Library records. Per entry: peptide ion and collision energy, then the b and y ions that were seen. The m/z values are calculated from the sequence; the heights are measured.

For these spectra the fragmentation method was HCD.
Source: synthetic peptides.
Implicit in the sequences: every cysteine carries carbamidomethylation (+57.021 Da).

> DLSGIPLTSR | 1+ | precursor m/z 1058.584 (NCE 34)
175.119(34) [y1], 229.118(9) [b2], 262.151(8) [y2], 363.199(5) [y3], 373.172(22) [b4], 486.256(11) [b5], 573.336(29) [y5], 583.309(4) [b6],
686.420(4) [y6], 696.393(3) [b7], 743.441(7) [y7], 830.473(6) [y8], 943.557(100) [y9]

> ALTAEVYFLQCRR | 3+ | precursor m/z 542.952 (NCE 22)
185.128(13) [b2], 286.176(4) [b3], 521.766(2) [y7 2+], 571.300(5) [y8 2+], 635.822(14) [y9 2+], 671.340(20) [y10 2+], 721.864(100) [y11 2+], 726.869(1) [b12 2+],
778.406(2) [y12 2+]

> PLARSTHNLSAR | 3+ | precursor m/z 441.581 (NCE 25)
175.119(10) [y1], 211.144(9) [b2], 246.156(1) [y2], 313.685(2) [b6 2+], 333.188(33) [y3], 349.191(12) [y6 2+], 382.214(47) [b7 2+], 399.714(1) [y7 2+],
438.282(1) [b4], 439.236(79) [b8 2+], 443.230(1) [y8 2+], 446.272(44) [y4], 495.778(14) [b9 2+], 521.281(4) [y9 2+], 539.294(3) [b10 2+], 556.800(91) [y10 2+],
560.315(73) [y5], 613.342(100) [y11 2+], 626.362(13) [b6], 697.374(3) [y6], 763.421(7) [b7]

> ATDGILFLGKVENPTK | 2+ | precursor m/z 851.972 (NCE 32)
147.113(14) [y1], 345.140(86) [b4], 345.213(57) [y3], 458.225(43) [b5], 459.256(29) [y4], 571.309(14) [b6], 588.299(29) [y5], 623.364(29) [y11 2+],
687.367(29) [y6], 815.462(14) [y7], 872.484(100) [y8], 985.568(71) [y9], 1132.636(86) [y10], 1245.720(71) [y11]

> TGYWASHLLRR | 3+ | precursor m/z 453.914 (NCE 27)
159.076(9) [b2], 175.119(4) [y1], 322.140(5) [b3], 347.727(1) [y5 2+], 391.243(7) [y6 2+], 426.762(40) [y7 2+], 508.219(1) [b4], 519.801(100) [y8 2+],
593.312(2) [b10 2+], 601.333(57) [y9 2+], 629.844(56) [y10 2+]

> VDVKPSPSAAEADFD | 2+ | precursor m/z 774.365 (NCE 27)
215.103(20) [b2], 281.113(100) [y2], 314.171(18) [b3], 396.140(15) [y3], 441.240(20) [b9 2+], 442.266(12) [b4], 467.177(15) [y4], 476.759(35) [b10 2+],
541.280(50) [b11 2+], 576.798(15) [b12 2+], 596.220(10) [y5], 626.351(18) [b6], 634.312(55) [b13 2+], 667.257(5) [y6], 707.846(5) [b14 2+], 810.436(12) [b8],
881.473(32) [b9], 922.379(8) [y9], 952.510(35) [b10], 1081.552(30) [b11], 1106.464(20) [y11], 1152.589(22) [b12], 1234.559(8) [y12], 1267.616(58) [b13]

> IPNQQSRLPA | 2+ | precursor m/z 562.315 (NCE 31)
187.108(55) [y2], 211.144(10) [b2], 412.722(14) [b7 2+], 469.264(7) [b8 2+], 505.773(100) [y9 2+], 543.325(12) [y5], 671.383(21) [y6], 799.442(27) [y7],
824.437(25) [b7], 913.485(46) [y8], 937.521(10) [b8], 1010.538(20) [y9]

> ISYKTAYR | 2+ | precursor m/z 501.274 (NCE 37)
175.119(19) [y1], 201.123(11) [b2], 319.685(16) [y5 2+], 338.182(6) [y2], 401.216(8) [y6 2+], 409.219(18) [y3], 444.732(25) [y7 2+], 510.267(100) [y4],
638.362(64) [y5], 801.425(37) [y6], 888.457(44) [y7]